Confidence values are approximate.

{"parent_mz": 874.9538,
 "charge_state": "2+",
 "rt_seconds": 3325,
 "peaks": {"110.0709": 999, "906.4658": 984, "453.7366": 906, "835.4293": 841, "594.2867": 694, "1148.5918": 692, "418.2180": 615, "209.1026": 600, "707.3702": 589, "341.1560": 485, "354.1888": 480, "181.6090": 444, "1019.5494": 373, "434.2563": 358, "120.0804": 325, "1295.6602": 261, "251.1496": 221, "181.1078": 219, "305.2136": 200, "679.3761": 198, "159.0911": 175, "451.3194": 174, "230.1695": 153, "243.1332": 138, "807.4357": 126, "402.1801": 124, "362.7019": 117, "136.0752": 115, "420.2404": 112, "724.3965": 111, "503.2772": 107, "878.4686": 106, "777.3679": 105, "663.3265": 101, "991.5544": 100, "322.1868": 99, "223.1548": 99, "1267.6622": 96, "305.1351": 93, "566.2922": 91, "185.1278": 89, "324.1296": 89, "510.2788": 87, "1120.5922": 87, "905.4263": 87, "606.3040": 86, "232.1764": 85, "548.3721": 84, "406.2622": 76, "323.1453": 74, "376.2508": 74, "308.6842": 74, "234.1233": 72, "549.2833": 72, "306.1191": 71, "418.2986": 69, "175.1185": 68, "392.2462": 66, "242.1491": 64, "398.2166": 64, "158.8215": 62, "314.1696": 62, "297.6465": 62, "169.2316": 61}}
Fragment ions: 341.1560 (y3), 434.2563 (b1), 594.2867 (b2), 707.3702 (b3), 835.4293 (b4), 906.4658 (b5), 1019.5494 (b6), 1148.5918 (b7), 1295.6602 (b8), 323.1453 (y3-H2O), 324.1296 (y3-NH3), 406.2622 (a1), 566.2922 (a2), 679.3761 (a3), 807.4357 (a4), 878.4686 (a5), 991.5544 (a6), 1120.5922 (a7), 1267.6622 (a8), 181.1078 (internal-HA-CO), 185.1278 (internal-AL), 209.1026 (internal-HA), 223.1548 (internal-LH-CO), 242.1491 (internal-LQ), 243.1332 (internal-LE), 251.1496 (internal-LH), 314.1696 (internal-ALE), 322.1868 (internal-LHA), 398.2166 (internal-FLH), 402.1801 (internal-C[Carbamidomethyl]LQ), 110.0709 (imm. H), 120.0804 (imm. F), 305.2136 (cleaved tag)
Peptide call: [TMTpro]-EC[Carbamidomethyl]LQALEFLHAN (prob. 0.99)
Theoretical neutral mass: 1747.8888 Da
Share of listed intensity explained: 66%
Cleavages seen: 9 of 11
Protein match: Serine/threonine-protein kinase PAK 2 (PAK2, Q13177)
Residues: 351-362
Measured neutral mass: 1747.893 Da
Termini: one end was not made by the enzyme

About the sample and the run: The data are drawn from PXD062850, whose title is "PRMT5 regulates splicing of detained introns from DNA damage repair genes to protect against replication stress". Source organism: Homo sapiens. Sample details: material: Merkel cell carcinoma cells. The enzyme used for digestion was trypsin. MS instrument: Orbitrap Eclipse | fragmentation: HCD.